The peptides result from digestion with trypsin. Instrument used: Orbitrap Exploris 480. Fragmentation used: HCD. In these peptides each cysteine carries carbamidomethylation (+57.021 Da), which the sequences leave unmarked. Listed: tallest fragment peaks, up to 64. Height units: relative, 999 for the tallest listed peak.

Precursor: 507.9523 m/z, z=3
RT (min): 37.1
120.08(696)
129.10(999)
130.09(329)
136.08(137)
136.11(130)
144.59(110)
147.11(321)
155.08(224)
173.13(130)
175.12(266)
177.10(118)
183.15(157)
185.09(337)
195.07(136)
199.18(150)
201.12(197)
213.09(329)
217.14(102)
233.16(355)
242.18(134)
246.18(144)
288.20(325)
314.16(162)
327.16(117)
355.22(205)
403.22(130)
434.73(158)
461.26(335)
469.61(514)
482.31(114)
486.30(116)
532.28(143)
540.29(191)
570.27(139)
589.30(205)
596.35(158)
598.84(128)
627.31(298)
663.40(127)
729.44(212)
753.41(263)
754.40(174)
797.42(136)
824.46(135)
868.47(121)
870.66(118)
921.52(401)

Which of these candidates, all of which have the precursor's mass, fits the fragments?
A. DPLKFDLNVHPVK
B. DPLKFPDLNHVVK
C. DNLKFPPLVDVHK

B fits best. Tally of matched b and y ions: 6 for A, 12 for B and 1 for C.

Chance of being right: 0.99
Peak labels: 129.10 (y1-H2O); 120.08 (imm. F); 469.61 (y12(3+)); 921.52 (y8); 185.09 (a2); 461.26 (y8(2+)); 213.09 (b2); 130.09 (y1-NH3); 147.11 (y1); 589.30 (b10(2+)); 355.22 (y6(2+)); 596.35 (y5); 246.18 (y2); 195.07 (b2-H2O); 824.46 (y7); 173.13 (y3(2+)); 598.84 (y10(2+)); 486.30 (int. PLKF); 482.31 (y4)